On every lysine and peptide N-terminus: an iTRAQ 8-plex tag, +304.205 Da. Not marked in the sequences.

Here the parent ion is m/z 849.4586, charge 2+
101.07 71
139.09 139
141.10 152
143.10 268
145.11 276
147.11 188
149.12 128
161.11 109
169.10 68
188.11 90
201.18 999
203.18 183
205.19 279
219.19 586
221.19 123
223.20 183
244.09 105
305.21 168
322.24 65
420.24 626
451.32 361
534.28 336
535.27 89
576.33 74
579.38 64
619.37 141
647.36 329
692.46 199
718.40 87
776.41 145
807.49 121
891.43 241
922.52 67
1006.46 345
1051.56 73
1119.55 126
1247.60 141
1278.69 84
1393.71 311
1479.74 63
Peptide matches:
1. DNIEDDLQK (prob. 99%)
Modifications: only the fixed ones
Explained intensity: 44%
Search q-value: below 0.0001
Protein: Internexin neuronal intermediate filament protein, alpha b (A0A3Q1F529)
Residues: 166-174
Organism: Acanthochromis polyacanthus
Stretches of unproven order: none
Ions assigned: 451.32 y1, 579.38 y2, 692.46 y3, 807.49 y4, 922.52 y5, 1051.56 y6, 1278.69 y8, 420.24 b1, 534.28 b2, 647.36 b3, 776.41 b4, 891.43 b5, 1006.46 b6, 1119.55 b7, 1247.60 b8, 619.37 a3, 101.07 immonium Q, 305.21 whole tag

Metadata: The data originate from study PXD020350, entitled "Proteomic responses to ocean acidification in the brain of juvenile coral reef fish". The origin of the sample is Acanthochromis polyacanthus. Conditions of this sample: material: whole brain; time: juvenile, 5 weeks old; extract: protein, tryptic peptides, SCX fractionated; mixed channels: control and elevated CO2 (short-term, long-term, inter-generational) for sensitive and tolerant parental phenotypes. Cleaved with trypsin. Tandem mass spectra were obtained on Q Exactive HF.